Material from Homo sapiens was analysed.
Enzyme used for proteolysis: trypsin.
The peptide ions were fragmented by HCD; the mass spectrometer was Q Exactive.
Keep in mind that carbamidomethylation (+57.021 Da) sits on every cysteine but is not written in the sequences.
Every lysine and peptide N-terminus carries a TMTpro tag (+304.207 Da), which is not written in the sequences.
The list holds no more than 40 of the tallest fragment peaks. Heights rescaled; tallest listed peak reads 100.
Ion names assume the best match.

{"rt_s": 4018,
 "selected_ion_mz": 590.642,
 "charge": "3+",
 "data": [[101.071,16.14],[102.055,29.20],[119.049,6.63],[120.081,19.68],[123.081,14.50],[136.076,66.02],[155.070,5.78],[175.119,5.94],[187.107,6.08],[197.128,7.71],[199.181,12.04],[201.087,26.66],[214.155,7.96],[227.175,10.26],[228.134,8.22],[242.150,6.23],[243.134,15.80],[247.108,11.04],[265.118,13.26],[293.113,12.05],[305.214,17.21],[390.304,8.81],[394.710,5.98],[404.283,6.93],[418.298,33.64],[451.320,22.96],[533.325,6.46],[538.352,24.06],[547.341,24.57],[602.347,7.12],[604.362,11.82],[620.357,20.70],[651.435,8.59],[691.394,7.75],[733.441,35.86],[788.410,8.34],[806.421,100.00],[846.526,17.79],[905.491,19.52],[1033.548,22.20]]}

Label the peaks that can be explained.
b1 at 418.298, b2 at 547.341, b3 at 604.362, b4 at 691.394, b5 at 806.421, b6 at 905.491, b7 at 1033.548, y2-H2O at 201.087, b5-H2O at 788.410, a1 at 390.304, int(LL-CO) at 199.181, int(QL-CO) at 214.155, int(LL) at 227.175, int(VQ) at 228.134, int(QL) at 242.150, int(LE) at 243.134, int(EY-CO) at 265.118, int(EY) at 293.113, imm Q at 101.071, imm E at 102.055, imm Y at 136.076, cleaved tag at 305.214

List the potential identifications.
1. LEGSDVQLLEYEA	99%

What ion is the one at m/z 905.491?
It is b6 at m/z 905.491: the first 6 residues (LEGSDV), charge 1+.

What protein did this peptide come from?
Dipeptidyl peptidase 3 (DPP3, Q9NY33), residues 679 to 691.

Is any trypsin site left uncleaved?
No.